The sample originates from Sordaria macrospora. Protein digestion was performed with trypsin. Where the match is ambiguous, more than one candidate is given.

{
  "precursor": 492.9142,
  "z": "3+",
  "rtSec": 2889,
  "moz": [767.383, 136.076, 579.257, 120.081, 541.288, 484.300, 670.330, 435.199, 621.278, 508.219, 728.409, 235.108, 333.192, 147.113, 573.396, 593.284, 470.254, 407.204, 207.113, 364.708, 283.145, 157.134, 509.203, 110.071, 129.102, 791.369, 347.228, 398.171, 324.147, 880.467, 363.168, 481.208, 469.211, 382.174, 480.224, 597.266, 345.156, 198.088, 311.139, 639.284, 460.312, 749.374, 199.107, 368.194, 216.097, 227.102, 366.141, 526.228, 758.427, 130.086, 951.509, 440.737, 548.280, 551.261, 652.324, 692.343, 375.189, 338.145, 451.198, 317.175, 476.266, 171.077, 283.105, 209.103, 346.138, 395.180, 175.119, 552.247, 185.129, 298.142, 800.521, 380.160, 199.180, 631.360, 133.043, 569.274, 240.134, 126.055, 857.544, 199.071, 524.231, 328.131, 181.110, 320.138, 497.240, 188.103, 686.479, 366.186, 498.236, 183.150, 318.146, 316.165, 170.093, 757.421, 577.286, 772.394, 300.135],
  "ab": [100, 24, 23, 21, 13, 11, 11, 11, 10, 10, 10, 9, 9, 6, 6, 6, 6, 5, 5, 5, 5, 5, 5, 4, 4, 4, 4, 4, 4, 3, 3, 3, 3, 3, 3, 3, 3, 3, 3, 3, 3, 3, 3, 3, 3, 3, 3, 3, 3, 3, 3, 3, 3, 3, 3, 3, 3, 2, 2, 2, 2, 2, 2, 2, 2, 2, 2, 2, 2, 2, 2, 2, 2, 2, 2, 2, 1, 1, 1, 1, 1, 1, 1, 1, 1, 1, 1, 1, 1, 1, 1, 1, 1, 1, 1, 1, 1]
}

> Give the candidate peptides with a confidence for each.
QSFYALPEAHWK
Match confidence: high
Alternatives: none

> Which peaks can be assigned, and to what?
mz,ion
147.113,y_1 +K
333.192,y_2 +W
470.254,y_3 +H
541.288,y_4 +A
670.330,y_5 +E
767.383,y_6 +P
880.467,y_7 +L
440.737,y_7^2
951.509,y_8 +A
216.097,b_2 +QS
363.168,b_3 +F
526.228,b_4 +Y
597.266,b_5 +A
129.102,y_1-18
130.086,y_1-17
316.165,y_2-17
652.324,y_5-18
749.374,y_6-18
375.189,y_6-18^2
198.088,b_2-18
199.071,b_2-17
345.156,b_3-18
346.138,b_3-17
508.219,b_4-18
509.203,b_4-17
579.257,b_5-18
692.343,b_6-18
188.103,a_2
498.236,a_4
569.274,a_5
157.134,internal AL-28
181.110,internal AH-28
185.129,internal AL
199.107,internal PE-28
207.113,internal SF-28
209.103,internal AH
227.102,internal PE
235.108,internal SF
283.145,internal FY-28
311.139,internal FY
324.147,internal HW
338.145,internal EAH
380.160,internal SFY-18
382.174,internal FYA
395.180,internal AHW
398.171,internal SFY
435.199,internal PEAH
469.211,internal SFYA
621.278,internal PEAHW
110.071,imm(H)
120.081,imm(F)
136.076,imm(Y)